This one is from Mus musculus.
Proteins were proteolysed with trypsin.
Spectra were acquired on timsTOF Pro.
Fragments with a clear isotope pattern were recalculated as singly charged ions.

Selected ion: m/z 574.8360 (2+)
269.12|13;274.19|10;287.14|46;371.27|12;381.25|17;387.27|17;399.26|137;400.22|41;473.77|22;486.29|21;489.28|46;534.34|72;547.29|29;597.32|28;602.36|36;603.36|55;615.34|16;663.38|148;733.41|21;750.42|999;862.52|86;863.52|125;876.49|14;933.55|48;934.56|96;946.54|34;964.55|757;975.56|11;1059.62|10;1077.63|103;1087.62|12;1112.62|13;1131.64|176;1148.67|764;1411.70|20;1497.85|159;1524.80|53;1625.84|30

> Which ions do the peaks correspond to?
274.19: y2
387.27: y3
534.34: y4
663.38: y5
750.42: y6
964.55: y7
1077.63: y8
399.26: b3
486.29: b4
615.34: b5
946.54: y7-H2O
473.77: y7-H2O++
1059.62: y8-H2O
381.25: b3-H2O
597.32: b5-H2O
371.27: a3
1148.67: prec

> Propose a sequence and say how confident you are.
ALK[hydroxyisobutyryl]SEFLVR
Match confidence: fairly confident, 90%

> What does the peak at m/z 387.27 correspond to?
m/z 387.27 = y3; the last 3 residues (LVR), charge 1+.

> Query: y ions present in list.
y2, y3, y4, y5, y6, y7 and y8.

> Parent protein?
Transcriptional regulator protein Pur-beta (Purb, O35295), residues 130 to 138 (other genes whose proteins hold it: 1).

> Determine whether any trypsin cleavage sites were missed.
The peptide contains none.